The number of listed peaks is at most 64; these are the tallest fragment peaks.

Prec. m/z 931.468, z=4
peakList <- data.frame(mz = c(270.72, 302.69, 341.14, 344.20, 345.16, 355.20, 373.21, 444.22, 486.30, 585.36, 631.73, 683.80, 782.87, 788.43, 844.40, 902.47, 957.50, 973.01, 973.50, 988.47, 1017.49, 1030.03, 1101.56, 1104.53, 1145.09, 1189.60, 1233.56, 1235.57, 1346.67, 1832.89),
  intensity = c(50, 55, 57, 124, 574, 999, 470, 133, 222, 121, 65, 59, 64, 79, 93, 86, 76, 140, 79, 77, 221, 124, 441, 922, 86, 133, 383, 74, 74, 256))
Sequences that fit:
- NMVVSKVDDIKPENFDLIFTALESDDAMVIEPK | probable, 90%
Matched intensity: 78%
Measured neutral mass: 3721.843 Da
Peaks accounted for: 355.20 y3-H2O | 1104.53 y10 | 345.16 b3 | 373.21 y3 | 1101.56 b10 | 1233.56 y11 | 486.30 y4 | 1017.49 y9 | 973.01 b17^2 | 444.22 b4 | 585.36 y5 | 1145.09 b20-NH3^2 | 902.47 y8 | 988.47 b9 | 1346.67 y12

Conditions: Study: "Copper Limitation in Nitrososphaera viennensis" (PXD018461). Source species: Nitrososphaera viennensis EN76. Recorded for this sample: strain: EN76; material: cells; treatment: copper limitation (TETA chelator); time: 13 days; extract: TRIzol protein extract. Protease used: trypsin. Acquisition was done on Q Exactive Plus. Where isotope peaks gave a fragment's charge, it was converted to its singly charged m/z.